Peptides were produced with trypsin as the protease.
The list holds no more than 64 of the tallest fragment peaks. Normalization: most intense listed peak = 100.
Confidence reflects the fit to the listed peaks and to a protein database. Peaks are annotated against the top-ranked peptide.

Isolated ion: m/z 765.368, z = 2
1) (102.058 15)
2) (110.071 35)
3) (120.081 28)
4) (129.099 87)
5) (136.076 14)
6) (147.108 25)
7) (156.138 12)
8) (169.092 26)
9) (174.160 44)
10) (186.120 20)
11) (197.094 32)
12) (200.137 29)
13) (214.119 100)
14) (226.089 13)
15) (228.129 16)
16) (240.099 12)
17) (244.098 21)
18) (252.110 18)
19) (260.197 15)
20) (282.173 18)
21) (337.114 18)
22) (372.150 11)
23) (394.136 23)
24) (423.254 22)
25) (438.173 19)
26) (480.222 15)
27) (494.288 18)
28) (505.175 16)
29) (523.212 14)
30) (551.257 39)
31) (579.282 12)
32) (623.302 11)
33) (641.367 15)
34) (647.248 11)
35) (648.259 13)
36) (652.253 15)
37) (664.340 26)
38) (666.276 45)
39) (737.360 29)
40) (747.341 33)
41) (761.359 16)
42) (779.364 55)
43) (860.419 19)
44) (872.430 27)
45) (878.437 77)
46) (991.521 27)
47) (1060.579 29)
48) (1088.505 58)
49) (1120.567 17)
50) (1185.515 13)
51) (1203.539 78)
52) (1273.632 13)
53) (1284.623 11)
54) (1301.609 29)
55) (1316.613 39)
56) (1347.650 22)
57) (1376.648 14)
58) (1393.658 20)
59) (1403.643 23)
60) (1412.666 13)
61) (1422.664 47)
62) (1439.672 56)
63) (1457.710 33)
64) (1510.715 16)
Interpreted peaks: 260.197 (y2) | 423.254 (y3) | 494.288 (y4) | 641.367 (y5) | 872.430 (y7) | 1088.505 (y9) | 1203.539 (y10) | 1316.613 (y11) | 214.119 (b2) | 1185.515 (y10-18) | 1412.666 (y12-18) | 197.094 (b2-17) | 120.081 (Imm-F) | 136.076 (Imm-Y)
Sequence: VNLDTDCQFAYLK
Reliability: 99%
Could also be: none
Modified residues: none | Formula: C68H104N16O22S | Monoisotopic mass: 1528.7232 Da